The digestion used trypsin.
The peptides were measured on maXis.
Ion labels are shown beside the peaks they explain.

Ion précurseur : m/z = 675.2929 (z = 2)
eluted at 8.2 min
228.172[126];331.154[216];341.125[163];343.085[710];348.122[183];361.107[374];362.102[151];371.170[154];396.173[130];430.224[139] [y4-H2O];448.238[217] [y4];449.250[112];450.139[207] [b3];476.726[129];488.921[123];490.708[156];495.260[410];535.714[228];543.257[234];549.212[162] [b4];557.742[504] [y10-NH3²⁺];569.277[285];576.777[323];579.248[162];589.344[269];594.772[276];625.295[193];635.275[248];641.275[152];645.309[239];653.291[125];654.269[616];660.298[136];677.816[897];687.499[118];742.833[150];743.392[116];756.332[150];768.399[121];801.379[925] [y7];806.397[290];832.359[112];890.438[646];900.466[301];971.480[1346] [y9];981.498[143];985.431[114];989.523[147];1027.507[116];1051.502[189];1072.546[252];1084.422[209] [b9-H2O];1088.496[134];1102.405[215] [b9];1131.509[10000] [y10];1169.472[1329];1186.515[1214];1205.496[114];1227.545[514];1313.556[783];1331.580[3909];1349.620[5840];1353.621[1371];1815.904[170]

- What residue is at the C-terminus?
  Lysine (K).

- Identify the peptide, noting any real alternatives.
  W(diox)C(cam)AVSEHEATK
Est. probability: 0.90

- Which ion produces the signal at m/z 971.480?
  m/z 971.480 represents y9, namely the last 9 residues (AVSEHEATK), charge 1+.